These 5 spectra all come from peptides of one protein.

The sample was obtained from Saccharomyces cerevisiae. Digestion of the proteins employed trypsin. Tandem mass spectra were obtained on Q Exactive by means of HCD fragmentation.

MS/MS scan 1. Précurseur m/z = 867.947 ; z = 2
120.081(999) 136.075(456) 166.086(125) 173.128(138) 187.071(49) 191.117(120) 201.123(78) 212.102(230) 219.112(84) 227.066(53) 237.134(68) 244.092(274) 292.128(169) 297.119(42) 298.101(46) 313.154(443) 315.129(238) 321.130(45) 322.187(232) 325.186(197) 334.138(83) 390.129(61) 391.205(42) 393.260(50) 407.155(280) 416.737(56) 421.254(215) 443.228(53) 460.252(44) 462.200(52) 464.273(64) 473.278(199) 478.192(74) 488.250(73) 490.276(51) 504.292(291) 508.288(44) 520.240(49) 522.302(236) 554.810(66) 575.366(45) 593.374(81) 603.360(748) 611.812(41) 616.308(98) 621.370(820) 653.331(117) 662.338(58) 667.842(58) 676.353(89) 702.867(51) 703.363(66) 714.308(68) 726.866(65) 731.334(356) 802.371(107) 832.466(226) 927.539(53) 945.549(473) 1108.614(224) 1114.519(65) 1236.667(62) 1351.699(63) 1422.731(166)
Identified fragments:
y1 +F	166.086
y2 +F	313.154
y9	1114.519
b3 +LAH	322.187
b4 +V	421.254
b5 +T	522.302
b6 +V	621.370
b8 +PN	832.466
b8++	416.737
b9 +L	945.549
b9++	473.278
b10 +Y	1108.614
b10++	554.810
b11 +Q	1236.667
b12 +D	1351.699
b12++	676.353
b13 +A	1422.731
b5-H2O	504.292
b6-H2O	603.360
b9-H2O	927.539
b9-H2O++	464.273
b12-NH3++	667.842
b13-H2O++	702.867
b13-NH3++	703.363
a4	393.260
a6	593.374
int. VT-CO	173.128
int. DA	187.071
int. AF-CO	191.117
int. VT	201.123
int. PN	212.102
int. AF	219.112
int. HV	237.134
int. QD	244.092
int. YQ	292.128
int. QDA	315.129
int. PNL	325.186
int. DAF	334.138
int. YQD	407.155
int. QDAF	462.200
int. YQDA	478.192
int. PNLY	488.250
int. LYQD	520.240
int. PNLYQ	616.308
int. PNLYQD	731.334
immonium F	120.081
immonium Y	136.075
Proposed peptides:
  LAHVTVPNLYQDAFF [very strong, 99%]

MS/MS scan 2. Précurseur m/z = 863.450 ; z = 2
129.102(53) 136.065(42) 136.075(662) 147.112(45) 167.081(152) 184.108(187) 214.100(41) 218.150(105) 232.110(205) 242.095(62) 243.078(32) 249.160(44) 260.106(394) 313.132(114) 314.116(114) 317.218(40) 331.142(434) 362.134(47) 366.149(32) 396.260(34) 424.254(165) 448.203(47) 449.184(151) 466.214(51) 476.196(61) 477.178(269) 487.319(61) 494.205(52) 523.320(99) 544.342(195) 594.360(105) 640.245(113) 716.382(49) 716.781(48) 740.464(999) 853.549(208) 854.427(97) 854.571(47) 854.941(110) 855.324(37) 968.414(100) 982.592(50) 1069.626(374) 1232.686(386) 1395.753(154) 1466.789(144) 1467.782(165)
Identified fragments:
y1 +K	147.112
y2 +A	218.150
y3 +V	317.218
y5 +GL	487.319
y6 +G	544.342
y8 +PV	740.464
y9 +I	853.549
y10 +E	982.592
y11 +S	1069.626
y12 +Y	1232.686
y13 +Y	1395.753
y14 +A	1466.789
b2 +QM	260.106
b3 +A	331.142
b4 +Y	494.205
y1-H2O	129.102
b2-H2O	242.095
b2-NH3	243.078
b3-H2O	313.132
b3-NH3	314.116
b4-H2O	476.196
b4-NH3	477.178
b5-NH3	640.245
b8-H2O	968.414
a2	232.110
a4	466.214
parent-NH3++	854.941
int. MAY	366.149
int. PVGGL	424.254
int. PVGGLV	523.320
immonium Y	136.075
y14 iso1	1467.782
Proposed peptides:
  QMAYYSEIPVGGLVAK [very strong, 99%]

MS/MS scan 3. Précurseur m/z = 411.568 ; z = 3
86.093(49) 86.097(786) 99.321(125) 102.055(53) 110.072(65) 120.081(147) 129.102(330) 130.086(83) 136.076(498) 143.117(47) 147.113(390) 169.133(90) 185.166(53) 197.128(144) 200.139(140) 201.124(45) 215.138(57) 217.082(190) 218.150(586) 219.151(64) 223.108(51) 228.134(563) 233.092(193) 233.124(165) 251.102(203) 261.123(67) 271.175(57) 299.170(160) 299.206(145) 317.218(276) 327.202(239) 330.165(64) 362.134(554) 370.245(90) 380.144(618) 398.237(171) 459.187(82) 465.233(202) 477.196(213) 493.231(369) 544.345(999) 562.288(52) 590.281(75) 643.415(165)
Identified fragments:
y1 +K	147.113
y2 +A	218.150
y3 +V	317.218
y6 +GGL	544.345
y7 +V	643.415
b2 +YS	251.102
b3 +E	380.144
b4 +I	493.231
b5 +P	590.281
y1-H2O	129.102
y1-NH3	130.086
y2-H2O	200.139
y2-NH3	201.124
y3-H2O	299.206
b2-H2O	233.092
b3-H2O	362.134
a2	223.108
a4	465.233
a5	562.288
int. PV-CO	169.133
int. PV	197.128
int. SE	217.082
int. GGL	228.134
int. VGGL	327.202
int. SEI	330.165
immonium L/I	86.097
immonium E	102.055
immonium Y	136.076
Proposed peptides:
  YSEIPVGGLVAK [very strong, 99%]

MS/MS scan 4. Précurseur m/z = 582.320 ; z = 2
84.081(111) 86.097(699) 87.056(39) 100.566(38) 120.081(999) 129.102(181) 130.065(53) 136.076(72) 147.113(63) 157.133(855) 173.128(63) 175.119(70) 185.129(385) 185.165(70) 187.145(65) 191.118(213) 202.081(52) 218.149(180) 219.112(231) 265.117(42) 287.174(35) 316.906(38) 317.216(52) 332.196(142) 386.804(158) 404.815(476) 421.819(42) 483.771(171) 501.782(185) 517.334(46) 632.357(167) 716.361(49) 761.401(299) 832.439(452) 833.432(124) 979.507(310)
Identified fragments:
y1 +K	147.113
y2 +A	218.149
y3 +V	317.216
y5 +SL	517.334
y6 +D	632.357
y7 +E	761.401
y8 +A	832.439
y9 +F	979.507
b2 +AL	185.129
b3 +F	332.196
y1-H2O	129.102
a2	157.133
int. FA-CO	191.118
int. FA	219.112
immonium K-NH3	84.081
immonium L/I	86.097
immonium F	120.081
Proposed peptides:
  ALFAEDSLVAK [very strong, 99%]

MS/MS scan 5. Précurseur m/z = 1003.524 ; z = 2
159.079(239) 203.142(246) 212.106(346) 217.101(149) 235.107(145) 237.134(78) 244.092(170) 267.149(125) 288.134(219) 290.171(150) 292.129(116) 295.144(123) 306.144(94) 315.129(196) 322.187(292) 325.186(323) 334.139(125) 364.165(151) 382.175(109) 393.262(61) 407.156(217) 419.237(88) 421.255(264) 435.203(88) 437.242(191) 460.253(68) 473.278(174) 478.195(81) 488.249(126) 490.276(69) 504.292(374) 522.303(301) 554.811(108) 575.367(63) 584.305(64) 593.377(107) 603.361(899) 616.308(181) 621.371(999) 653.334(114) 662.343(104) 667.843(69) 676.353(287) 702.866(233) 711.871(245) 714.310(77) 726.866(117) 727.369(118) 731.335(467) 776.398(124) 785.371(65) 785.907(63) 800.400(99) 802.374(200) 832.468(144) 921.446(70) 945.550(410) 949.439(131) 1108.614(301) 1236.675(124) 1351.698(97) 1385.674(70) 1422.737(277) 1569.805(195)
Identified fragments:
y3 +SAL	290.171
y4 +F	437.242
y5 +F	584.305
y12	1385.674
b3 +LAH	322.187
b4 +V	421.255
b5 +T	522.303
b6 +V	621.371
b8 +PN	832.468
b9 +L	945.550
b9++	473.278
b10 +Y	1108.614
b10++	554.811
b11 +Q	1236.675
b12 +D	1351.698
b12++	676.353
b13 +A	1422.737
b13++	711.871
b14 +F	1569.805
b5-H2O	504.292
b6-H2O	603.361
b12-NH3++	667.843
b13-H2O++	702.866
b14-H2O++	776.398
a4	393.262
a6	593.377
int. FS	235.107
int. HV	237.134
int. QD	244.092
int. FF-CO	267.149
int. FSA-H2O	288.134
int. YQ	292.129
int. FF	295.144
int. FSA	306.144
int. QDA	315.129
int. PNL	325.186
int. DAF	334.139
int. FFS-H2O	364.165
int. FFS	382.175
int. YQD	407.156
int. YQDA	478.195
int. PNLY	488.249
int. PNLYQ	616.308
int. PNLYQD	731.335
Proposed peptides:
  LAHVTVPNLYQDAFFSAL [very strong, 99%]

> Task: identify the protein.
N-alpha-acetyltransferase NAT5 (NAT5, Q08689).

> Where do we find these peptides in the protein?
LAHVTVPNLYQDAFF (22-36), LAHVTVPNLYQDAFFSAL (22-39), ALFAEDSLVAK (38-48), QMAYYSEIPVGGLVAK (62-77), YSEIPVGGLVAK (66-77).

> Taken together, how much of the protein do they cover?
They account for 43 of the protein's 176 residues (24%).